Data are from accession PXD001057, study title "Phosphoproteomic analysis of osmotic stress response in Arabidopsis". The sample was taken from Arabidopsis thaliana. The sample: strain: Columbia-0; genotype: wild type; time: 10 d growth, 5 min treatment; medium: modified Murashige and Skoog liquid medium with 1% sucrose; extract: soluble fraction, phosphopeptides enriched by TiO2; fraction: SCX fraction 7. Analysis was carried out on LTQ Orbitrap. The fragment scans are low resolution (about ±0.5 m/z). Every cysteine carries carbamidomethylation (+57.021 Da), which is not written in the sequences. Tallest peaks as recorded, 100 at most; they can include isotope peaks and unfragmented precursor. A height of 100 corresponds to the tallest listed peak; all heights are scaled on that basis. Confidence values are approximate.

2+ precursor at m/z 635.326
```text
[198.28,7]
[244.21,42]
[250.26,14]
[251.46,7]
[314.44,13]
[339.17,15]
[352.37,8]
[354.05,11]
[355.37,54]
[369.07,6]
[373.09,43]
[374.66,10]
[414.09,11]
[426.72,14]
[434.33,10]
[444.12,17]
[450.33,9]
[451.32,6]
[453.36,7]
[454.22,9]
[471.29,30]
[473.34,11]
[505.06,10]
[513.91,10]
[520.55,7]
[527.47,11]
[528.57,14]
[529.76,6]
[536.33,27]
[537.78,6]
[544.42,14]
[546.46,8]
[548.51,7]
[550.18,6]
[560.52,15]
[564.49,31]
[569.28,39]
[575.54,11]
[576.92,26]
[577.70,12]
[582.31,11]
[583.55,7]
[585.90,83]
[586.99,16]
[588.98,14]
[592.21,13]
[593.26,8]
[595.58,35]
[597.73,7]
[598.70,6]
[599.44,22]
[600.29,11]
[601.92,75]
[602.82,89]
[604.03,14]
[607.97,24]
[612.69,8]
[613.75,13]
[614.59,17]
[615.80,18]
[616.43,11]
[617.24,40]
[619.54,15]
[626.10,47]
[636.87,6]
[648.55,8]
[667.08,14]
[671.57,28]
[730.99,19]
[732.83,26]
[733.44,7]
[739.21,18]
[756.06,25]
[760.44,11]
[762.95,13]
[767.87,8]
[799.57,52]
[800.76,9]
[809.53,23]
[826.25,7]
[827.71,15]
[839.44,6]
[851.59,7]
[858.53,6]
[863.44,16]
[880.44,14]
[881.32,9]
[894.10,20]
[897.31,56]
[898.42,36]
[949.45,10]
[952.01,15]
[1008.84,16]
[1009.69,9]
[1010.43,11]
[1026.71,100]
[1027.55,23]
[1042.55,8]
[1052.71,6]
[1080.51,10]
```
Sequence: NQQ[+0.9840]VQNIAEPK (prob. 75%) / N[+0.9840]QQVQNIAEPK (prob. 20%) / NQ[+0.9840]QVQNIAEPK (prob. 5%)
The doubt is over which residue is modified.
Protein match: Beta-fructofuranosidase, insoluble isoenzyme CWINV1 (CWINV1, Q43866); Species: Arabidopsis thaliana; Neutral mass: 1268.637 Da
Peak identities (first sequence): 244.21 -> y2; 354.05 -> b3-H2O; 373.09 -> y3; 444.12 -> y4; 453.36 -> b4-H2O; 454.22 -> b4-NH3; 471.29 -> b4; 582.31 -> b5-NH3; 599.44 -> b5; 600.29 -> b5 13C; 626.10 -> precursor-H2O 2+; 671.57 -> y6; 799.57 -> y7; 800.76 -> y7 13C; 809.53 -> b7-NH3; 897.31 -> b8; 1026.71 -> b9